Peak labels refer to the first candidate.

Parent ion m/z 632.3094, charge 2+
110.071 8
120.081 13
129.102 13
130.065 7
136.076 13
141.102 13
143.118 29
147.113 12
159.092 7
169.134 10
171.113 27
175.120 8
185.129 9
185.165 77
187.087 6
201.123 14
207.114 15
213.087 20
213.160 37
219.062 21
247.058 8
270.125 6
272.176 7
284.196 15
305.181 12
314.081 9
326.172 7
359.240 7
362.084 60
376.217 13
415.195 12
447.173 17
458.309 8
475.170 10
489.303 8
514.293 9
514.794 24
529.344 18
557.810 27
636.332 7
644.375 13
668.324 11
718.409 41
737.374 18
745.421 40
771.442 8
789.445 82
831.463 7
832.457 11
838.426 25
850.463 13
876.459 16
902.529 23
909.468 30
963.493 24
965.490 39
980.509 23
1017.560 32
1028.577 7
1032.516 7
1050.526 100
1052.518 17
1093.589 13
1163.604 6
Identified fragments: 147.113 (y1) | 305.181 (y3) | 376.217 (y4) | 489.303 (y5) | 718.409 (y7) | 789.445 (y8) | 902.529 (y9) | 1017.560 (y10) | 557.810 (y11++) | 247.058 (b2) | 362.084 (b3) | 475.170 (b4) | 129.102 (y1-H2O) | 771.442 (y8-H2O) | 219.062 (a2) | 447.173 (a4) | 326.172 (int(PDI))
Candidate: C[Methylthio]PDIATQLAGTK
Assignment confidence: 99%
Elemental formula: C52H90N14O18S2
Monoisotopic mass: 1262.5999 Da
Error: +3.4 ppm
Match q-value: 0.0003
From protein: Glutathione synthetase (Gss, P46413)
Precursor neutral mass: 1262.604 Da
Residues the ladder does not order: T6-Q7, G10-T11
Further peaks fit a co-eluting peptide: AVLAAGLYDSVGK [z=2] - 171.113 (b2) | 284.196 (b3) | 668.324 (y6) | 838.426 (y8) | 909.468 (y9) | 980.509 (y10) | 1093.589 (y11)

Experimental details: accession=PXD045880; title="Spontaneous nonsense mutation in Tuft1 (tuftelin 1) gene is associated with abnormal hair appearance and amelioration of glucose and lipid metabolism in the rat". Origin (species): Rattus norvegicus. Recorded for this sample: strain: BXH6 recombinant inbred; material: liver; genotype: wild type. The proteins had been digested by trypsin. These are HCD spectra acquired on Orbitrap Exploris 480.